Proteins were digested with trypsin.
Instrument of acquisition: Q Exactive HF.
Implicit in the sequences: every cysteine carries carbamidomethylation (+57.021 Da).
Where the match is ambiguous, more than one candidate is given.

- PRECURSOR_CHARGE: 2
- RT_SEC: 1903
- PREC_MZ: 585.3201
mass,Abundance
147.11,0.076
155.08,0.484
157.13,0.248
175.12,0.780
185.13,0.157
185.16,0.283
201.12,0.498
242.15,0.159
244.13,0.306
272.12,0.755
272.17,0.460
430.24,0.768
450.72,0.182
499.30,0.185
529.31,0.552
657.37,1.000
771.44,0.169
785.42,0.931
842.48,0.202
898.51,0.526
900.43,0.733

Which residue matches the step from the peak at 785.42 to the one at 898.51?
The step is 113.09; leucine or isoleucine (L/I) has residue mass 113.08 and matches it.

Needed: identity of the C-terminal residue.
Arginine (R)

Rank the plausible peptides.
* DGVLQQVGTPR: 99%

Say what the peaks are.
175.12 [y1], 242.15 [LQ internal], 244.13 [a3], 272.12 [b3], 272.17 [y2], 430.24 [y4], 529.31 [y5], 657.37 [y6], 785.42 [y7], 898.51 [y8]

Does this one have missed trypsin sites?
Missed cleavages: none.